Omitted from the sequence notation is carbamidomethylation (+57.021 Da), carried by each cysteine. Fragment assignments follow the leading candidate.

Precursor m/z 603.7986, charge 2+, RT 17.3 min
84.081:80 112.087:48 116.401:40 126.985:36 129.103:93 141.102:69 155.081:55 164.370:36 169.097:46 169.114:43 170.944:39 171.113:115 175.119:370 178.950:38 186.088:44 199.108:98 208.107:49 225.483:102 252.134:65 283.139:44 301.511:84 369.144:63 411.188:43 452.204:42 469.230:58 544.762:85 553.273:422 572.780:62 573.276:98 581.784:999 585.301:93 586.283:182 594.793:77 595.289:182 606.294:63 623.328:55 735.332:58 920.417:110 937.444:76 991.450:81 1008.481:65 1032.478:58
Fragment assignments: 175.119 is y1 +R, 623.328 is y4 +EYR, 937.444 is y7 +NAE, 469.230 is y7(2+), 1008.481 is y8 +A, 553.273 is y9(2+) +P, 199.108 is b2 +TP, 1032.478 is b9, 606.294 is y4-NH3, 920.417 is y7-NH3, 544.762 is y9-NH3(2+), 252.134 is b3-H2O, 171.113 is a2, 594.793 is precursor-H2O(2+), 595.289 is precursor-NH3(2+), 141.102 is int. PA-CO, 169.097 is int. PA, 186.088 is int. AN, 283.139 is int. PAN, 112.087 is immonium R-NH3
Peptide: TPANAEEYRR (confident)
Mods: none; Mass error: +3.1 ppm; Explained intensity: 47%; Bonds covered: 5 of 9; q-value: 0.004; Measured neutral mass: 1205.583 Da

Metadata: Sample organism: Streptomyces peucetius subsp. caesius. Protease used: trypsin. Mass spectrometer Q Exactive HF, fragmentation HCD.